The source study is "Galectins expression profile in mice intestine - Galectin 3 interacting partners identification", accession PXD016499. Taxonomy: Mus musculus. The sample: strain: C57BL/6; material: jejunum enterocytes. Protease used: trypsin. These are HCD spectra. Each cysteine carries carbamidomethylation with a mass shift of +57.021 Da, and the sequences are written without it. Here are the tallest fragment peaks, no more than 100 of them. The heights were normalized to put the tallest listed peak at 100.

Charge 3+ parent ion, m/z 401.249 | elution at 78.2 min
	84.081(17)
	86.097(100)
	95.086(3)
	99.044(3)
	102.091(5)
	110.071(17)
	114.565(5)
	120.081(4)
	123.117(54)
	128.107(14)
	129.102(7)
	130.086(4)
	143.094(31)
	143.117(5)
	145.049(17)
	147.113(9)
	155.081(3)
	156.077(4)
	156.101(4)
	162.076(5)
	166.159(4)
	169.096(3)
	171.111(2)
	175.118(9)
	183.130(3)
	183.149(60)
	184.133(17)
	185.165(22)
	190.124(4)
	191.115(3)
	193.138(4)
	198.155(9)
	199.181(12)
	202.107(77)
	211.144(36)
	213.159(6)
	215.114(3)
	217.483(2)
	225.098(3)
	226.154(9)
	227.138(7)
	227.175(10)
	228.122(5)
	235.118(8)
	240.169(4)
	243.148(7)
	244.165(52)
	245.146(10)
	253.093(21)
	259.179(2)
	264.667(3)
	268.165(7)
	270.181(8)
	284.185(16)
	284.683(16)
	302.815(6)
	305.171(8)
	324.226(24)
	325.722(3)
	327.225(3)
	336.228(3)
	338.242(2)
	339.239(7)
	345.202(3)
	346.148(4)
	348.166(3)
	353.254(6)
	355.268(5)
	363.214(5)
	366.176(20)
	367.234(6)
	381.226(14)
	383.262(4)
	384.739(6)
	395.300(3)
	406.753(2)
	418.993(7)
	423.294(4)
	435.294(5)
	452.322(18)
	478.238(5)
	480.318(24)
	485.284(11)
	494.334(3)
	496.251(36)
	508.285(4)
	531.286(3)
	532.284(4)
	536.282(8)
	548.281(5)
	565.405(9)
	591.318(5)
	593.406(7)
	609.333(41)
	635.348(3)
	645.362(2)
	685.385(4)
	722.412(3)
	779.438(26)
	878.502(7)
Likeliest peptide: PILVGLLDHPK (prob. 99%)
Assigned peaks:
  147.113 y1
  244.165 y2
  381.226 y3
  191.115 y3(2+)
  496.251 y4
  609.333 y5
  305.171 y5(2+)
  722.412 y6
  779.438 y7
  878.502 y8
  211.144 b2
  324.226 b3
  423.294 b4
  480.318 b5
  593.406 b6
  129.102 y1-H2O
  130.086 y1-NH3
  226.154 y2-H2O
  227.138 y2-NH3
  363.214 y3-H2O
  478.238 y4-H2O
  591.318 y5-H2O
  183.149 a2
  395.300 a4
  452.322 a5
  565.405 a6
  143.117 int GL-CO
  171.111 int GL
  185.165 int LV-CO
  199.181 int IL-CO
  213.159 int LV
  225.098 int DH-CO
  227.175 int IL
  235.118 int HP
  253.093 int DH
  270.181 int LVG
  366.176 int LDH
  383.262 int ILVG
  84.081 Imm-K-NH3
  86.097 Imm-L/I
  110.071 Imm-H